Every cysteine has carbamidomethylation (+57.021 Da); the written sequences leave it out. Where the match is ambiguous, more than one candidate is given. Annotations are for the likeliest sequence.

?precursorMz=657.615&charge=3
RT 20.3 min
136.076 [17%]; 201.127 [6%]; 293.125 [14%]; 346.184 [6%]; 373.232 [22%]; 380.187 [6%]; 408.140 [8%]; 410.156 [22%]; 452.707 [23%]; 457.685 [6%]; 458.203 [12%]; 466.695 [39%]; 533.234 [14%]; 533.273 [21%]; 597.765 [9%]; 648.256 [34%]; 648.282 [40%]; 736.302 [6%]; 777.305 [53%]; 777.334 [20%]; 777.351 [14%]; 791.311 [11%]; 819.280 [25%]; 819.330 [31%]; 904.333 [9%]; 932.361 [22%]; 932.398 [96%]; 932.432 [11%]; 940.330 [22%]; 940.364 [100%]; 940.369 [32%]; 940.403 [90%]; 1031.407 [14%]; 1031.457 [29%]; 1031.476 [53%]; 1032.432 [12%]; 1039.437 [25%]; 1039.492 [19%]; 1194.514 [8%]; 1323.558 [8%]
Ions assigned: 136.076 imm. Y, 373.232 y3, 408.140 int YED, 410.156 b6++, 457.685 b7-H2O++, 458.203 b7-NH3++, 466.695 b7++, 533.234 y4, 597.765 b9++, 648.282 y5, 777.334 y6, 791.311 b12-NH3++, 819.330 b6, 932.398 b7, 940.369 y7, 1031.457 b8, 1039.437 y8, 1194.514 b9, 1323.558 b10
Assignment: M(ox)DQHYQLVYEDCPTR
Confidence: near certain, 98%
Modified residues: oxidation on M1; Explained intensity: 44%; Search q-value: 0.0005; Protein's organism: Opisthorchis viverrini; Measured neutral mass: 1969.823 Da; Stretches of unproven order: M1-Q6, P13-R15

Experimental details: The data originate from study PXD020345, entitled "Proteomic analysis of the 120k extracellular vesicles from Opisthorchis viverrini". The sample comes from Opisthorchis viverrini. Sample details: material: 120k extracellular vesicles from adult worm excretory/secretory products; medium: RPMI 1640 with 1% glucose; extract: intravesicular cargo proteins (sonication release); fraction: gel slice 3. Digestion enzyme: trypsin. Instrument: TripleTOF 6600.